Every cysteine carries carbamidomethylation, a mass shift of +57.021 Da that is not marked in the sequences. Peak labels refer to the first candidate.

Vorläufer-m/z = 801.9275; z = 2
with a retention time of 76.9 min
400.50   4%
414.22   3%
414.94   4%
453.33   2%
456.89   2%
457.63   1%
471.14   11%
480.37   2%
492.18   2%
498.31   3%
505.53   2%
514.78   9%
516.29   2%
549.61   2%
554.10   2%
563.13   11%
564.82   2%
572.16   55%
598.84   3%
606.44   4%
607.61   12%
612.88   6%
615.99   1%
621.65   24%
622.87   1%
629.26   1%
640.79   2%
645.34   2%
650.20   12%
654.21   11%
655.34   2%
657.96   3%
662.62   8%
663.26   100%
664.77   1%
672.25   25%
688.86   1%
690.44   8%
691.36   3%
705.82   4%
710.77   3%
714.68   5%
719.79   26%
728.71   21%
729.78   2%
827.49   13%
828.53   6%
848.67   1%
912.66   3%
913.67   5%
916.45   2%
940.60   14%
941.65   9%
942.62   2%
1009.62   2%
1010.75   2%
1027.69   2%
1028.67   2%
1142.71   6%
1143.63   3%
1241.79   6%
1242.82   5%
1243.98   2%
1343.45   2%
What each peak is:
y6 663.26
b10²⁺ 572.16
b6-H2O or b12²⁺ 672.25
b11²⁺ 621.65
b13²⁺ 728.71
b8 940.60
b7 827.49
b8²⁺ 471.14
b8 iso1 941.65
a6 662.62
b6 690.44
b11 1241.79
b7 iso1 828.53
b10 1142.71
b11 iso1 1242.82
y8 913.67
a8 912.66
b6 iso1 691.36
b10 iso1 1143.63
b9 1027.69
Rank 1: LLSRGYHLSDVTLE (almost certain)
PTMs: none; Chemical formula: C71H115N19O23; Monoisotopic mass: 1601.8413 Da; Share of listed intensity explained: 66%; Cleavages seen: 7 of 13; Protein match: Protein vip1 (vip1, P87216); Location: 107-120; Organism: Schizosaccharomyces pombe; Observed mass: 1601.840 Da; Order not fixed by the main ion series: L1-Y6, T12-L13

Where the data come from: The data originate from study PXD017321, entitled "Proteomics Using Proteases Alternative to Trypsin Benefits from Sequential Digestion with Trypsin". Source organism: Schizosaccharomyces pombe OY26. Experimental condition: strain: oy26; material: whole cell lysate; extract: in-gel digest with GluC. Digested with Glu-C. Mass spectrometer: LTQ Orbitrap Elite. Fragmentation method: CID. Fragment tolerance: 0.5 m/z.